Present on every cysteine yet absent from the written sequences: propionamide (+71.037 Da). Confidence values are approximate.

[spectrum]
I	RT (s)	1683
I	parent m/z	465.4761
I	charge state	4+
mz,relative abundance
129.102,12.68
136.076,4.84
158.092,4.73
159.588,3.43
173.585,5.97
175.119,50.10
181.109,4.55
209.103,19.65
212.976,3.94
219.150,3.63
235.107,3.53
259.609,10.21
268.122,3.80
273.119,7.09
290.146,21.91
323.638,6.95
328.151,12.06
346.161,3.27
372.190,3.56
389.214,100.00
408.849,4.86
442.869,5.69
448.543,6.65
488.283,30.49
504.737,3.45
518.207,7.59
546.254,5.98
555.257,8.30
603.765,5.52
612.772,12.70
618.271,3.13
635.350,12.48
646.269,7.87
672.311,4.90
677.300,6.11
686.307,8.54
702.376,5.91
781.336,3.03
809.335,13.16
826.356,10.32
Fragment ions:
- y1, 175.119
- y2, 290.146
- y3, 389.214
- y4, 488.283
- y5, 635.350
- b2, 209.103
- b3, 346.161
- b3(2+), 173.585
- b5, 518.207
- b5(2+), 259.609
- b6, 646.269
- b6(2+), 323.638
- b7, 809.335
- b9(2+), 504.737
- b10(2+), 555.257
- b11(2+), 612.772
- b11(3+), 408.849
- b12(2+), 686.307
- y1-NH3, 158.092
- y2-NH3, 273.119
- y3-NH3, 372.190
- b3-H2O, 328.151
- b10-H2O(2+), 546.254
- b11-H2O(2+), 603.765
- b12-H2O(2+), 677.300
- a2, 181.109
- a6, 618.271
- a7, 781.336
- Imm-Y, 136.076
First choice: HAHGDQYKATDFVVDR - secure
Modifications: none
Calculated monoisotopic mass: 1857.8758 Da
Error: -0.3 ppm
Backbone bonds with an ion: 12 of 15
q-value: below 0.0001
From protein: Isocitrate dehydrogenase [NADP], mitochondrial (IDH2, Q04467)
Observed mass: 1857.875 Da

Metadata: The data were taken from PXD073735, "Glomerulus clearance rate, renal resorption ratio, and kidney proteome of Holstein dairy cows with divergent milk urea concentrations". Species sampled: Bos taurus. The sample: strain: German Holstein; material: kidney cortex and medulla; medium: total mixed ration, 15% crude protein. Digestion enzyme: trypsin. The measurements were made on Q Exactive HF.